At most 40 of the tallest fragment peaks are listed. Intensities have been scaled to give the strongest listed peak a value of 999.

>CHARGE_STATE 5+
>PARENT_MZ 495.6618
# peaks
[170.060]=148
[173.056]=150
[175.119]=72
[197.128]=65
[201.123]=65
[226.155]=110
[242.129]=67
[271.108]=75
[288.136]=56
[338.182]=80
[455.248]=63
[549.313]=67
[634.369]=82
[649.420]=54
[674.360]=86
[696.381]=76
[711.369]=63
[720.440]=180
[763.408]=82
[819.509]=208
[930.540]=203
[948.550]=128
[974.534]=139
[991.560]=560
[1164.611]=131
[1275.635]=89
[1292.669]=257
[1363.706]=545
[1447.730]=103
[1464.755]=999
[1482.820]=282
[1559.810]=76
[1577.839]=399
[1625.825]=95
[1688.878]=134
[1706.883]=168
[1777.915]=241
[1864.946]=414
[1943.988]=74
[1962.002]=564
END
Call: WTPKPSAELTAQLRDEANKYR 99%
Chemical formula: C109H172N32O34
Calculated mass: 2473.2714 Da
Precursor error: +0.5 ppm
Intensity explained: 61%
Cleavages seen: 13 of 20
Protein match: BRO1 domain-containing protein (NEMVEDRAFT_v1g181204, A7RRP2)
Taxon: Nematostella vectensis
Order taken from the database: P3-K4, L13-K19
Labelled peaks: 175.12 = y1, 226.16 = int. PK, 288.14 = b2, 338.18 = y2, 763.41 = y20^3, 1164.61 = y9, 1275.64 = y10-NH3, 1292.67 = y10, 1363.71 = y11, 1447.73 = y12-NH3, 1464.76 = y12, 1577.84 = y13, 1688.88 = y14-H2O, 1706.88 = y14, 1777.92 = y15, 1864.95 = y16, 1943.99 = y17-H2O, 1962.00 = y17

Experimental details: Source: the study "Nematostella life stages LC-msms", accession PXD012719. Source species: Nematostella vectensis. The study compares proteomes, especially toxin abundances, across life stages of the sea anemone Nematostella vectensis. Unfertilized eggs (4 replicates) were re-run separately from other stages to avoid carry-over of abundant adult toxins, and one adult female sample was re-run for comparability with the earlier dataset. The sample was digested using trypsin. Instrument for these spectra: Q Exactive. Fragments with a clear isotope pattern were recalculated as singly charged ions.